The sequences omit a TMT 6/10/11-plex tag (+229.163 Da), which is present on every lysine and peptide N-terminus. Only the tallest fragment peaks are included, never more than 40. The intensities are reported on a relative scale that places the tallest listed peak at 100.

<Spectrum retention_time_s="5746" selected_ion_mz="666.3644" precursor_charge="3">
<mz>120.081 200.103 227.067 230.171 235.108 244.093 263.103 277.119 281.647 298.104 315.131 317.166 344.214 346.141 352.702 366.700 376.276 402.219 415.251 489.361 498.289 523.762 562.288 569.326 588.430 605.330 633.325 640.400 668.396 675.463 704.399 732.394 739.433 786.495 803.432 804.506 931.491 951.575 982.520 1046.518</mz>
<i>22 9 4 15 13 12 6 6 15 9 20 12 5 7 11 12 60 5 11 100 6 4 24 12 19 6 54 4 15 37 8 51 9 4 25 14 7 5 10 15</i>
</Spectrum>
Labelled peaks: 489.361: y2+ | 376.276: y1+ | 633.325: b4+ | 732.394: b5+ | 675.463: y4+ | 803.432: b6+ | 562.288: b3+ | 120.081: F immonium | 315.131: internal AQD | 588.430: y3+ | 668.396: b5-CH4SO+ | 230.171: cleaved tag | 1046.518: b8+ | 804.506: y5+ | 235.108: internal DF-CO | 569.326: b4-CH4SO+ | 244.093: internal QD | 415.251: b2+ | 982.520: b8-CH4SO+ | 200.103: internal AQ | 739.433: b6-CH4SO+ | 704.399: a5+ | 931.491: b7+ | 605.330: a4+ | 277.119: internal FE | 263.103: internal DF | 498.289: b3-CH4SO+ | 344.214: b1+ | 951.575: y6+ | 786.495: y5-H2O+
Rank 1: NAM(+15.99)AVAQDFESVIK (secure)
PTMs: oxidation on M3
Molecular formula: C82[13C]8H147N19[15N]2O27S
Theoretical neutral mass: 1996.0705 Da
Error: +0.4 ppm
Matched intensity: 88%
Cleavages seen: 13 of 13
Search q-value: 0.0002
Precursor neutral mass: 1996.071 Da
Stretches of unproven order: none

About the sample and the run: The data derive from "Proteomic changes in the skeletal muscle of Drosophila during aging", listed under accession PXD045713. The specimen is from Drosophila melanogaster. Sample conditions: run type: fraction series; strain: w1118; material: thorax (skeletal muscle), male; mixed conditions: age 1 week and 8 weeks; fraction: 15. The proteins were cleaved with trypsin. The instrument was Orbitrap Fusion, and the fragmentation method was HCD.